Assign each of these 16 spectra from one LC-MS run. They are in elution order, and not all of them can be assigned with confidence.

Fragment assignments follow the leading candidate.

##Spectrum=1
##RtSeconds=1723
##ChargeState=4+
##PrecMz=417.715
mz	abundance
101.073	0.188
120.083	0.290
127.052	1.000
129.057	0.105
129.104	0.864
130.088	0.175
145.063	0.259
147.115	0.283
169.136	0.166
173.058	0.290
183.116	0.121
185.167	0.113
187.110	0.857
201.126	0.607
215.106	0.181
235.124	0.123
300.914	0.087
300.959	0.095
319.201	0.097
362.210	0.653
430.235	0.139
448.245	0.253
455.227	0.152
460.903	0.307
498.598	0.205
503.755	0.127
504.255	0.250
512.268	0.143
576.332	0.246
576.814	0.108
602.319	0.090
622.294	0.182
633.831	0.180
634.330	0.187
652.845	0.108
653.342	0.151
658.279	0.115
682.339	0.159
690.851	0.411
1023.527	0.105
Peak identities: 147.115 -> y1 +K | 319.201 -> y3 +TA | 448.245 -> y4 +E | 362.210 -> y6^2 +FK | 1023.527 -> y9 +AND | 512.268 -> y9^2 | 633.831 -> y11^2 +DK | 690.851 -> y12^2 +N | 460.903 -> y12^3 | 498.598 -> y13^3 +I | 173.058 -> b2 +GD | 129.104 -> y1-18 | 130.088 -> y1-17 | 201.126 -> y2-17 | 430.235 -> y4-18 | 503.755 -> y9-17^2 | 682.339 -> y12-17^2 | 145.063 -> a2 | 120.083 -> imm. F | 504.255 -> y9-17^2 iso1 | 634.330 -> y11^2 iso1
Proposed sequence: GDINDKANDFKETAK at M+2 [99%]
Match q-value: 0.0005

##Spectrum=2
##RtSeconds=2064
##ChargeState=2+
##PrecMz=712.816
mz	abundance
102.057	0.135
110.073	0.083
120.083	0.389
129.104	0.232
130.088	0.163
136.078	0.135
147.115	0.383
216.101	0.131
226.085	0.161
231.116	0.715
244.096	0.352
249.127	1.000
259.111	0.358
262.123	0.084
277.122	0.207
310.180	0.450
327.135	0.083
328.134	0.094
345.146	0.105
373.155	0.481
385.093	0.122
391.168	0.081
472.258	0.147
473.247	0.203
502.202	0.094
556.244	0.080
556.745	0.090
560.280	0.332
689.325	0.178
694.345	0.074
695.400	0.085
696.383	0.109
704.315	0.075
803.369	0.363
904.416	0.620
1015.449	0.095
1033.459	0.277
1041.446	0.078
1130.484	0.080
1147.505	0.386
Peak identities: 147.115 -> y1 +K | 310.180 -> y2 +Y | 473.247 -> y3 +Y | 560.280 -> y4 +S | 689.325 -> y5 +E | 803.369 -> y6 +N | 904.416 -> y7 +T | 1033.459 -> y8 +E | 1147.505 -> y9 +N | 277.122 -> b2 +EF | 391.168 -> b3 +N | 129.104 -> y1-18 | 130.088 -> y1-17 | 1015.449 -> y8-18 | 1130.484 -> y9-17 | 259.111 -> b2-18 | 373.155 -> b3-18 | 502.202 -> b4-18 | 102.057 -> a1 | 249.127 -> a2 | 216.101 -> TN internal | 226.085 -> NE-18 internal | 244.096 -> NE internal | 262.123 -> FN internal | 327.135 -> NET-18 internal | 345.146 -> NET internal | 120.083 -> imm. F | 136.078 -> imm. Y
Proposed sequence: EFNETNESYYK at M+1 [99%]
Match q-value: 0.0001

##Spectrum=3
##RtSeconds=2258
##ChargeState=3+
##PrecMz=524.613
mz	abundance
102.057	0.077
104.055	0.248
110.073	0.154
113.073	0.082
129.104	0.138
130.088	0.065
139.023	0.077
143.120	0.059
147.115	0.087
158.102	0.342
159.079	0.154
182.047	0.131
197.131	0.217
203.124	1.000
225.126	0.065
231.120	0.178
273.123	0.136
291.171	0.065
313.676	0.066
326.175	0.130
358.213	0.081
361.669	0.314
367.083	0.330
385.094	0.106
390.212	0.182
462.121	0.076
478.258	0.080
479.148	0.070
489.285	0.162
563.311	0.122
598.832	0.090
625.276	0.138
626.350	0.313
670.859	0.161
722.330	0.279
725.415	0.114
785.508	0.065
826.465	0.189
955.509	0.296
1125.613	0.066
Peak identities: 390.212 -> y4 | 489.285 -> y5 +V | 626.350 -> y6 +H | 313.676 -> y6^2 | 725.415 -> y7 +V | 826.465 -> y8 +T | 955.509 -> y9 +E | 478.258 -> y9^2 | 1125.613 -> y11 +GI | 563.311 -> y11^2 | 598.832 -> y12^2 +A | 670.859 -> y14^2 +GS | 231.120 -> b2 +MV | 203.124 -> a2 | 159.079 -> SA internal | 273.123 -> GSAG internal | 102.057 -> imm. E | 104.055 -> imm. M | 110.073 -> imm. H
Proposed sequence: MVGSAGIETVHVASGR at M+1 [99%]
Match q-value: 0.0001

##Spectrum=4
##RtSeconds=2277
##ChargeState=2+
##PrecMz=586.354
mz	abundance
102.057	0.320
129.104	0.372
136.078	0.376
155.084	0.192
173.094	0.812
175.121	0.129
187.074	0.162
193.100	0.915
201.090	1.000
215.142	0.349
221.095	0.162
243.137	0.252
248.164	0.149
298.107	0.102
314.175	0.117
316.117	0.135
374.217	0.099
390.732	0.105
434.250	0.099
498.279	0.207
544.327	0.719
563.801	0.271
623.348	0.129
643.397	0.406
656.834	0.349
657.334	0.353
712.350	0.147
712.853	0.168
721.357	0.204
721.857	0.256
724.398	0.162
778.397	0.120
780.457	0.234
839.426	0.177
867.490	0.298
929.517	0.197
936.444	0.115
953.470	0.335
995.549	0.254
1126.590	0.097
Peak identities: 175.121 -> y1 +R | 929.517 -> y9
Proposed sequence: IKAELDVVGAR at M+1 [35%]; something unlisted [65%]

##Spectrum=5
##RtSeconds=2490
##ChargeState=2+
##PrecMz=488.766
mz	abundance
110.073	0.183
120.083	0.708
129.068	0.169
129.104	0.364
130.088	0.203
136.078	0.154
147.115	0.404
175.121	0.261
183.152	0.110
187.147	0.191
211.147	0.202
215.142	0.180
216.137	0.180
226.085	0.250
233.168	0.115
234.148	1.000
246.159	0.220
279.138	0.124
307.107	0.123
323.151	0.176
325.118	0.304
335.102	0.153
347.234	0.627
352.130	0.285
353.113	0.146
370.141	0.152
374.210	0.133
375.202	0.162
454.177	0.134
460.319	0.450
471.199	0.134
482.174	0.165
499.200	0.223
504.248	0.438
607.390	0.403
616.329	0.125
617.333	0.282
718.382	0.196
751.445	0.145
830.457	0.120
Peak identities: 147.115 -> y1 +K | 234.148 -> y2 +S | 347.234 -> y3 +L | 460.319 -> y4 +L | 607.390 -> y5 +F | 751.445 -> y7 +GS | 226.085 -> b2 +(pyro)-EN | 370.141 -> b4 +GS | 129.104 -> y1-18 | 130.088 -> y1-17 | 216.137 -> y2-18 | 352.130 -> b4-18 | 353.113 -> b4-17 | 499.200 -> b5-18 | 120.083 -> imm. F
Proposed sequence: (pyro)-ENGSFLLSK [75%]; something unlisted [25%]

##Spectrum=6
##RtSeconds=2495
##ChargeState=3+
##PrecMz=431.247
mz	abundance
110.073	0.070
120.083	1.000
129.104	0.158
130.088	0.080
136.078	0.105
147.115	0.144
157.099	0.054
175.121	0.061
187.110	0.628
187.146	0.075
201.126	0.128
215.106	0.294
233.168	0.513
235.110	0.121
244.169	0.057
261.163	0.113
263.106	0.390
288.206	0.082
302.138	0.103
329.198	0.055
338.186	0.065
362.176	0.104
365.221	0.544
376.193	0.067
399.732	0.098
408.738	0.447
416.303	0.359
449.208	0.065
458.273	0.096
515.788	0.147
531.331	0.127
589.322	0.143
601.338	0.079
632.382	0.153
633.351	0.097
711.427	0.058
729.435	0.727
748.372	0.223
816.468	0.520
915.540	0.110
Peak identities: 147.115 -> y1 +K | 416.303 -> y3 +IR | 531.331 -> y4 +D | 632.382 -> y5 +T | 729.435 -> y6 +P | 365.221 -> y6^2 | 816.468 -> y7 +S | 408.738 -> y7^2 | 915.540 -> y8 +V | 458.273 -> y8^2 | 515.788 -> y9^2 +D | 589.322 -> y10^2 +F | 261.163 -> b2 +IF | 376.193 -> b3 +D | 129.104 -> y1-18 | 130.088 -> y1-17 | 711.427 -> y6-18 | 399.732 -> y7-18^2 | 233.168 -> a2 | 187.110 -> VS internal | 215.106 -> DV internal | 235.110 -> FD-28 internal | 263.106 -> FD internal | 302.138 -> DVS internal | 362.176 -> FDV internal | 449.208 -> FDVS internal | 120.083 -> imm. F
Proposed sequence: IFDVSPTDIRK at M+1 [99%]
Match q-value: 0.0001

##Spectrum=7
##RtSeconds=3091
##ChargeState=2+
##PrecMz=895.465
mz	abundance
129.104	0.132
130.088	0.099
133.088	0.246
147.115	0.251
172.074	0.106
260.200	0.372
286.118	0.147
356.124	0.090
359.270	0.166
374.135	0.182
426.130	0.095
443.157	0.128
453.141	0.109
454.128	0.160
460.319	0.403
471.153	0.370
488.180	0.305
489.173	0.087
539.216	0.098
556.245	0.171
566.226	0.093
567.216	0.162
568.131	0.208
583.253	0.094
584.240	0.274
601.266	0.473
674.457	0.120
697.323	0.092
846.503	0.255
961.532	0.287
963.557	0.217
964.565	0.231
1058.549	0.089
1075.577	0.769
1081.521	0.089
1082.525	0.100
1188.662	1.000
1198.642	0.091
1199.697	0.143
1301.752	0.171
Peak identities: 147.115 -> y1 +K | 260.200 -> y2 +I | 359.270 -> y3 +V | 460.319 -> y4 +T | 674.457 -> y6 +TI | 846.503 -> y8 +GD | 961.532 -> y9 +D | 1075.577 -> y10 +N | 1188.662 -> y11 +L | 1301.752 -> y12 +I | 374.135 -> b4 | 488.180 -> b5 +N | 601.266 -> b6 +I | 129.104 -> y1-18 | 130.088 -> y1-17 | 1058.549 -> y10-17 | 356.124 -> b4-18 | 471.153 -> b5-17 | 583.253 -> b6-18 | 584.240 -> b6-17 | 697.323 -> b7-17 | 172.074 -> NG internal | 286.118 -> NGN internal
Proposed sequence: DSNGNILNDGDTITVIK at M+1 [99%]
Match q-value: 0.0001

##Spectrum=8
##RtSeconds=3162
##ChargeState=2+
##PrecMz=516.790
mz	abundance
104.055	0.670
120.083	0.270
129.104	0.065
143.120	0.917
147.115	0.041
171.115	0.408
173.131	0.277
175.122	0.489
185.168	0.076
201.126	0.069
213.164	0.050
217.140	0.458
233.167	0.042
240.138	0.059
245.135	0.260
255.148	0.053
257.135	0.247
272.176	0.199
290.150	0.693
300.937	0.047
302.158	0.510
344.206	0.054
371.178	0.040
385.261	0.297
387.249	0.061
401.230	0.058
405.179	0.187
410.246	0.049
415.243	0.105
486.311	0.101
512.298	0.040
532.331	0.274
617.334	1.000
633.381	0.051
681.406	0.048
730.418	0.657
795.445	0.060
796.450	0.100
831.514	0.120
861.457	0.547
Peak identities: 175.122 -> y1 +R | 290.150 -> y2 +D | 405.179 -> y3 +D | 617.334 -> y5 +VL | 730.418 -> y6 +L | 861.457 -> y7 +M | 171.115 -> b2 +GI | 302.158 -> b3 +M | 415.243 -> b4 +L | 143.120 -> a2 | 387.249 -> a4 | 185.168 -> LV-28 internal | 213.164 -> LV internal | 217.140 -> IM-28 internal | 245.135 -> IM internal | 344.206 -> MLV internal | 104.055 -> imm. M
Proposed sequence: GIMLVLDDR at M+1 [99%]
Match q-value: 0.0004

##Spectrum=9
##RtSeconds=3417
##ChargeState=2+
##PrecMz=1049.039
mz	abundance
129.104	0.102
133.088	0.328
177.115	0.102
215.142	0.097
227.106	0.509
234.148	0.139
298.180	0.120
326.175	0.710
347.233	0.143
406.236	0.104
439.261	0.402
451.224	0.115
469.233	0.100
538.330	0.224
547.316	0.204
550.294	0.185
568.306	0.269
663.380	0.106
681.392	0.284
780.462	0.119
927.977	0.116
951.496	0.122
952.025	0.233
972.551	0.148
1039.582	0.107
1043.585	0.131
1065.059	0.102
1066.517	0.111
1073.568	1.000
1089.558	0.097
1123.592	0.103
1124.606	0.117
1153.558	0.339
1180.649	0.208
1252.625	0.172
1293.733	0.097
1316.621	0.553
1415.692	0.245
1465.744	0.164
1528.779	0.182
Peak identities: 234.148 -> y2 +SK | 347.233 -> y3 +L | 547.316 -> y5 +AE | 951.496 -> y9 | 1066.517 -> y10 +D | 1153.558 -> y11 +S | 1316.621 -> y12 +Y | 1415.692 -> y13 +V | 1528.779 -> y14 +L | 469.233 -> b4 | 568.306 -> b5 +V | 681.392 -> b6 +L | 780.462 -> b7 +V | 129.104 -> y1-18 | 1089.558 -> y11-64 | 1252.625 -> y12-64 | 451.224 -> b4-18 | 550.294 -> b5-18 | 663.380 -> b6-18 | 215.142 -> a2 | 326.175 -> PEV internal | 439.261 -> LPEV internal | 538.330 -> PEVLV internal
Proposed sequence: ELPEVLVYSDGM(ox)TVAELSK at M+1 [99%]
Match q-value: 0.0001

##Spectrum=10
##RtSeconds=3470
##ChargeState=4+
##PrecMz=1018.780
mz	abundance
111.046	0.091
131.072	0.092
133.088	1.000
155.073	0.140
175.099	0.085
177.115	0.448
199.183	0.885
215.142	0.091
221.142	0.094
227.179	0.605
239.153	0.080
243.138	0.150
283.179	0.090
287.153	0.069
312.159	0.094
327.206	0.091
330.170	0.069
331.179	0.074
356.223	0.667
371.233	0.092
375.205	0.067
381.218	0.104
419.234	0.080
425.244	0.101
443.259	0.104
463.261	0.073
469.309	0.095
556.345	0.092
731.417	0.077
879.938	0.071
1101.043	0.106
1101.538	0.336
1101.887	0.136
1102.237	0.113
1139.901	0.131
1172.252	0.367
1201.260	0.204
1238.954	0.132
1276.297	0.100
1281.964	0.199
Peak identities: 381.218 -> y3 +YAK | 283.179 -> y5^2 +AL | 731.417 -> y13^2 | 1139.901 -> y30^3 | 1172.252 -> y31^3 +P | 1201.260 -> y32^3 +S | 1238.954 -> y33^3 +I | 1281.964 -> y34^3 +E | 227.179 -> b2 +II | 356.223 -> b3 +E | 469.309 -> b4 +I | 556.345 -> b5 +S | 199.183 -> a2 | 215.142 -> IE-28 internal | 243.138 -> IE internal | 312.159 -> EIS-18 internal | 330.170 -> EIS internal | 375.205 -> NFL internal | 419.234 -> AALY internal | 443.259 -> IEIS internal
Proposed sequence: IIEISPN(deam)GVVDRSETTYDNFLEDKNVQEQVAALYAK at M+2 [30%]; IIEISPNGVVDRSETTYDNFLEDKNVQEQVAALYAK at M+3 [20%]; IIEISPNGVVDRSETTYDN(deam)FLEDKNVQEQVAALYAK at M+2 [5%]; something unlisted [45%]
A deamidated peptide is hard to tell from a heavier isotope of the unmodified one.

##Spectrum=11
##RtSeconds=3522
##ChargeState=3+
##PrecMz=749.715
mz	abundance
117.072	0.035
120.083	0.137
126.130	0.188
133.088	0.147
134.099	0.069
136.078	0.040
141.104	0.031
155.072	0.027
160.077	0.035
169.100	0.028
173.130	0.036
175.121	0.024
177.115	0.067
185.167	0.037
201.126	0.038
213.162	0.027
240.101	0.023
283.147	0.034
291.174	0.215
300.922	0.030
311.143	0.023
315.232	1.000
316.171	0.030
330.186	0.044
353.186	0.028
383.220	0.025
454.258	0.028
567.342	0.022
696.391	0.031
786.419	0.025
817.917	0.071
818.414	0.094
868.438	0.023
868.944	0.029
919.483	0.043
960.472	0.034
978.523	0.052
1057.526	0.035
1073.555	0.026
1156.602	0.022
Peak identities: 175.121 -> y1 +R | 383.220 -> y3 +HA | 454.258 -> y4 +A | 567.342 -> y5 +L | 696.391 -> y6 +E | 1057.526 -> y9 +DM(ox)V | 1156.602 -> y10 +V | 817.917 -> y14^2 | 868.438 -> y15^2 +T | 201.126 -> b2 +IS | 330.186 -> b3-18 | 173.130 -> a2 | 120.083 -> imm. F | 136.078 -> imm. Y | 818.414 -> y14^2 iso1 | 868.944 -> y15^2 iso1
Proposed sequence: ISFYTPAFYVDM(ox)VELAHAR at M+1 [99%]
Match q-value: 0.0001

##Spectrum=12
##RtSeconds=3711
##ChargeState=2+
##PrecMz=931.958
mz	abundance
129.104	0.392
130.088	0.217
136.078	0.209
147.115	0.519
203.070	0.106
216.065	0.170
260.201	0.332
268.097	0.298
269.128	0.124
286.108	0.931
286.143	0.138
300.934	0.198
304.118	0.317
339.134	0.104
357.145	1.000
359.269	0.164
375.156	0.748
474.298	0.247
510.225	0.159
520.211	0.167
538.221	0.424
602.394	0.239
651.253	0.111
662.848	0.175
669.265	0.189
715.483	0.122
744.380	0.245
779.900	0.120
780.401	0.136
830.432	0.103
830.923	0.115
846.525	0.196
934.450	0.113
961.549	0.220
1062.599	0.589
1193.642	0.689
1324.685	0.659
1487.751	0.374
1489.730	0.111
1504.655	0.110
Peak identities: 147.115 -> y1 +K | 260.201 -> y2 +I | 359.269 -> y3 +V | 474.298 -> y4 +D | 602.394 -> y5 +K | 715.483 -> y6 +L | 846.525 -> y7 +M | 961.549 -> y8 +D | 1062.599 -> y9 +T | 1193.642 -> y10 +M | 1324.685 -> y11 +M | 662.848 -> y11^2 | 1487.751 -> y12 +Y | 744.380 -> y12^2 | 779.900 -> y13^2 +A | 830.432 -> y14^2 +T | 203.070 -> b2 +DS | 304.118 -> b3 +T | 375.156 -> b4 +A | 538.221 -> b5 +Y | 669.265 -> b6 +M | 129.104 -> y1-18 | 130.088 -> y1-17 | 286.108 -> b3-18 | 357.145 -> b4-18 | 520.211 -> b5-18 | 651.253 -> b6-18 | 510.225 -> a5 | 136.078 -> imm. Y | 780.401 -> y13^2 iso1
Proposed sequence: DSTAYMMTDMLKDVIK at M+1 [99%]
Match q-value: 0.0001

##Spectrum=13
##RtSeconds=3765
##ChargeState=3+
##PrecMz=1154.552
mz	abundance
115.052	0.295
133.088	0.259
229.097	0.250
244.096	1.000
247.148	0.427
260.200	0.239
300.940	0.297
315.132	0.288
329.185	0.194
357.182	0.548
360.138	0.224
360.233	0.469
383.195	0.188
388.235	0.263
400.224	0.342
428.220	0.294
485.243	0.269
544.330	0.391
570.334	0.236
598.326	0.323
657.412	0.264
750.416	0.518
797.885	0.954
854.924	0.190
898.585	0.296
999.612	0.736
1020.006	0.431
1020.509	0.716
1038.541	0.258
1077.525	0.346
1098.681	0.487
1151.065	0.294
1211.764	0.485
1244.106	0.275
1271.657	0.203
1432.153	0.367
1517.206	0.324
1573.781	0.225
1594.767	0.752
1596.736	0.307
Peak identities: 260.200 -> y2 +IK | 750.416 -> y6 | 1038.541 -> y8 +C(cam)K | 1594.767 -> y13 | 797.885 -> y13^2 | 1020.006 -> y17^2 | 1077.525 -> y18^2 +N(deam) | 1151.065 -> y19^2 +F | 1244.106 -> y20^2 +W | 1432.153 -> y23^2 +DTC(cam) | 1517.206 -> y25^2 +GL | 115.052 -> b2 +GG | 244.096 -> b3 +E | 357.182 -> b4 +L | 428.220 -> b5 +A | 485.243 -> b6 +G | 598.326 -> b7 +L | 329.185 -> a4 | 400.224 -> a5 | 570.334 -> a7 | 1020.509 -> y17^2 iso1
Proposed sequence: GGELAGLDTC(cam)WFN(deam)PFSLPNETDC(cam)KPTYEIK at M+1 [90%]

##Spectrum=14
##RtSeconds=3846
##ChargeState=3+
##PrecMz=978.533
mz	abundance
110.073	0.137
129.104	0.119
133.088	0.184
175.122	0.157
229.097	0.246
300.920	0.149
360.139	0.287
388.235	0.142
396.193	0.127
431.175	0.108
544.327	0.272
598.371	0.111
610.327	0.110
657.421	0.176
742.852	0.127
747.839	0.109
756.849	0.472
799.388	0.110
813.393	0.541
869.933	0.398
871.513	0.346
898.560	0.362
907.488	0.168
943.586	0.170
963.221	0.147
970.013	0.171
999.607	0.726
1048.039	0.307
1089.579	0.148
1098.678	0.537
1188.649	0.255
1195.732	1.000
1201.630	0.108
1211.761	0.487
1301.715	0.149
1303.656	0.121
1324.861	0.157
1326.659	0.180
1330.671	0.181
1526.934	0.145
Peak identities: 175.122 -> y1 +R | 544.327 -> y5 | 1098.678 -> y10 | 1195.732 -> y11 +P | 598.371 -> y11^2 | 396.193 -> b4 | 756.849 -> b14^2 | 813.393 -> b15^2 +L | 869.933 -> b16^2 +I | 747.839 -> b14-18^2 | 110.073 -> imm. H
Proposed sequence: IN(-nh3)GQIGEDHTPETHLIPLVLQTALGQR [25%]; INGQ(-nh3)IGEDHTPETHLIPLVLQTALGQR [10%]; something unlisted [65%]
The peaks do not settle the modification site.

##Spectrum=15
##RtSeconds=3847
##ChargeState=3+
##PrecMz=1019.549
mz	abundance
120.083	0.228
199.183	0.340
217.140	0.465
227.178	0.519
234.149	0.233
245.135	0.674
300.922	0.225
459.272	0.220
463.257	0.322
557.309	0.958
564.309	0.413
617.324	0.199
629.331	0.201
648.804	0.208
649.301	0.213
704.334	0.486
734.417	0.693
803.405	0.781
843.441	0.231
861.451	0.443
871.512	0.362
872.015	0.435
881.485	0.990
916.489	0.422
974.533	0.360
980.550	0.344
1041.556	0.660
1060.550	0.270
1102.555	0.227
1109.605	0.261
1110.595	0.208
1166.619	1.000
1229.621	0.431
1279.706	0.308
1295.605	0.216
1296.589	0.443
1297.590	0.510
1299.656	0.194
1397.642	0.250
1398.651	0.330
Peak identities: 234.149 -> y2 +SK | 463.257 -> y4 +TQ | 564.309 -> y5 +T | 734.417 -> y7 +GL | 881.485 -> y8 +F | 980.550 -> y9 +V | 1109.605 -> y10 +E | 1166.619 -> y11 +G | 1279.706 -> y12 +I | 1041.556 -> y19^2 | 245.135 -> b2 +ML | 459.272 -> b4 +IT | 861.451 -> b8 | 974.533 -> b9 +I | 843.441 -> b8-18 | 1110.595 -> b11-18 | 217.140 -> a2 | 199.183 -> LI-28 internal | 227.178 -> LI internal | 704.334 -> PGKEYE internal | 120.083 -> imm. F
Proposed sequence: MLITTTEAIPGKEYEVIGEVFGLTTQSK at M+1 [90%]
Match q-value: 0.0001

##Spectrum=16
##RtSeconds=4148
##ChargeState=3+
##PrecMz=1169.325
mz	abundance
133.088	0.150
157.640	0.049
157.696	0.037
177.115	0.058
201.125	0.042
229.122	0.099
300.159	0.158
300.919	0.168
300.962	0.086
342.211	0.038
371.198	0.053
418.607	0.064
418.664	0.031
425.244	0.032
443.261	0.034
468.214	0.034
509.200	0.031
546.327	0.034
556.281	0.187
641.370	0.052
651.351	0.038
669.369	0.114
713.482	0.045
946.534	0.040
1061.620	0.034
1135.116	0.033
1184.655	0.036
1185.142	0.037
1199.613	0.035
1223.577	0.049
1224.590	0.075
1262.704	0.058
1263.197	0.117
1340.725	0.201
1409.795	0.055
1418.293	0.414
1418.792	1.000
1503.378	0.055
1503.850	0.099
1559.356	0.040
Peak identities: 713.482 -> y6 | 1135.116 -> y21^2 | 1184.655 -> y22^2 +V | 1262.704 -> y24^2 +GV | 1418.293 -> y27^2 +PTL | 1503.378 -> y29^2 +GI | 229.122 -> b2 +DL | 300.159 -> b3 +A | 371.198 -> b4 +A | 556.281 -> b6 +QG | 669.369 -> b7 +I | 342.211 -> y3-17 | 1409.795 -> y27-17^2 | 651.351 -> b7-18 | 201.125 -> a2 | 641.370 -> a7 | 1263.197 -> y24^2 iso1 | 1418.792 -> y27^2 iso1
Proposed sequence: DLAAQGIPTLGVVGVVGSTEEGQIDRIDQIIALR at M+2 [60%]; something unlisted [40%]

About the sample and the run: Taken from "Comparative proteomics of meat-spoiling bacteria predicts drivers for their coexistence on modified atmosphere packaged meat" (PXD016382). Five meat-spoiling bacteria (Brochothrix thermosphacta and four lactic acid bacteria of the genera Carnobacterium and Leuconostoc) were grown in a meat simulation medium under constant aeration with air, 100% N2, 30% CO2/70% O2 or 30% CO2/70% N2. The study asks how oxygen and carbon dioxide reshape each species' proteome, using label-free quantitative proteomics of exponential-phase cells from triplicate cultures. Sample details: material: bacterial cells; medium: meat simulation medium; time: exponential growth phase. Cleavage enzyme: trypsin. MS instrument: Q Exactive HF-X | fragmentation: HCD.